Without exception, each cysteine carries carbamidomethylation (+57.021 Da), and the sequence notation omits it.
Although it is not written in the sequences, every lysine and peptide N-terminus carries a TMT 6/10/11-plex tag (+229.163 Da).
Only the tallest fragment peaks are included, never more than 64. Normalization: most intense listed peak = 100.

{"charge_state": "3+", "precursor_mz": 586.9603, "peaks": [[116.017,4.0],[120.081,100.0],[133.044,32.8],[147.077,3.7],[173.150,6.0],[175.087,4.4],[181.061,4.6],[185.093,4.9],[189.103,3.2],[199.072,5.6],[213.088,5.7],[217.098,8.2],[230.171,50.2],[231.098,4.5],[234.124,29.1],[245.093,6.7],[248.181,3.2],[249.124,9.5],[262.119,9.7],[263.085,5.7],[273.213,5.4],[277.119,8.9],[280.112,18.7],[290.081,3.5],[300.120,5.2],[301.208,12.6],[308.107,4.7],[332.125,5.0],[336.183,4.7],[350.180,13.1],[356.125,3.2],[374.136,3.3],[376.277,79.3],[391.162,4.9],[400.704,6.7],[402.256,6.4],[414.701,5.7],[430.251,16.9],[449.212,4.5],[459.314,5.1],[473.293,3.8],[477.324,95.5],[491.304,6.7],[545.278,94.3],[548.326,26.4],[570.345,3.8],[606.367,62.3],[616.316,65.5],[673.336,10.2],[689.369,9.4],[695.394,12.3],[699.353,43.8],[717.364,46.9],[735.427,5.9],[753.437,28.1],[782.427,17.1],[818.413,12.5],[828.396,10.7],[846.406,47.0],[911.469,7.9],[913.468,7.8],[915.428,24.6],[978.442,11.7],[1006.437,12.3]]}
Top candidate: none found
Measured neutral mass: 1757.859 Da

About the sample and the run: Sample species: Mus musculus.